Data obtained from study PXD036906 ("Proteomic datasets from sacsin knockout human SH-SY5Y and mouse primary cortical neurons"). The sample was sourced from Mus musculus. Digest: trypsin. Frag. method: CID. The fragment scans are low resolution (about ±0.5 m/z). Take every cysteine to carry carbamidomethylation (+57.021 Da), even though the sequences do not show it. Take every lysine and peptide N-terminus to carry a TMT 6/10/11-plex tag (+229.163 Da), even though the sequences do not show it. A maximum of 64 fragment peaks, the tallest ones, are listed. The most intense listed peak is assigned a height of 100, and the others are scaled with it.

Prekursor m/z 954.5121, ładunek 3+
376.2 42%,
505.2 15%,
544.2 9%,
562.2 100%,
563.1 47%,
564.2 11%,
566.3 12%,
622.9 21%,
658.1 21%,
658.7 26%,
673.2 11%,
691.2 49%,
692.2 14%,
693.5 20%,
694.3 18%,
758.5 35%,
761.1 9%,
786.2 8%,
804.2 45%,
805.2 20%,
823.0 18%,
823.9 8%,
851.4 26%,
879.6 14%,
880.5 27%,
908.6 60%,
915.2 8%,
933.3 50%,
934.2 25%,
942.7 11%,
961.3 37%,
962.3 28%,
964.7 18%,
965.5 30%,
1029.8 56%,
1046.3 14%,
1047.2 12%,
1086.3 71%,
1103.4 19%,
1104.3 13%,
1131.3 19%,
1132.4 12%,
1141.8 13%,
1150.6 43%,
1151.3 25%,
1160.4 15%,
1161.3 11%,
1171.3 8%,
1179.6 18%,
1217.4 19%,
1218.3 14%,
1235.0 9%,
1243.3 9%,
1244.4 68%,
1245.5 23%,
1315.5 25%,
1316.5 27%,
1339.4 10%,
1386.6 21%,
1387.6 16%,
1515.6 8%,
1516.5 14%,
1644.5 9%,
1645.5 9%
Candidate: ADFPTTVGLLAAEEGGGLELEGEK
Certainty: confident
Theoretical neutral mass: 2860.5112 Da | Precursor error: +1.2 ppm | Matched intensity: 75% | Bond coverage: 17 of 23 | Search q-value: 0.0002 | Protein match: Actin-like protein 6B (Actl6b, Q99MR0) | Order taken from the database: A1-T5, T6-V7, G8-L9
Identified fragments:
376.2 42% y1,
505.2 15% y2,
544.2 9% y3-H2O,
562.2 100% y3,
563.1 47% unknown,
564.2 11% unknown,
566.3 12% unknown,
622.9 21% unknown,
658.1 21% unknown,
658.7 26% unknown,
673.2 11% y4-H2O,
691.2 49% y4,
692.2 14% y4 isotope,
693.5 20% unknown,
694.3 18% unknown,
758.5 35% b13 2+,
761.1 9% b5,
786.2 8% y5-H2O,
804.2 45% y5,
805.2 20% y5 isotope,
823.0 18% b14 2+,
823.9 8% unknown,
851.4 26% b15 2+,
879.6 14% b16 2+,
880.5 27% unknown,
908.6 60% b17 2+,
915.2 8% y6-H2O,
933.3 50% y6,
934.2 25% y6 isotope,
942.7 11% unknown,
961.3 37% b7,
962.3 28% b7 isotope,
964.7 18% unknown,
965.5 30% b18 2+,
1029.8 56% b19 2+,
1046.3 14% y7,
1047.2 12% unknown,
1086.3 71% b20 2+,
1103.4 19% y8,
1104.3 13% y8 isotope,
1131.3 19% b9,
1132.4 12% b9 isotope,
1141.8 13% unknown,
1150.6 43% b21 2+,
1151.3 25% unknown,
1160.4 15% y9,
1161.3 11% y9 isotope,
1171.3 8% unknown,
1179.6 18% unknown,
1217.4 19% y10,
1218.3 14% y10 isotope,
1235.0 9% unknown,
1243.3 9% b23 2+,
1244.4 68% b10,
1245.5 23% b10 isotope,
1315.5 25% b11,
1316.5 27% unknown,
1339.4 10% unknown,
1386.6 21% b12,
1387.6 16% b12 isotope,
1515.6 8% b13,
1516.5 14% unknown,
1644.5 9% b14,
1645.5 9% b14 isotope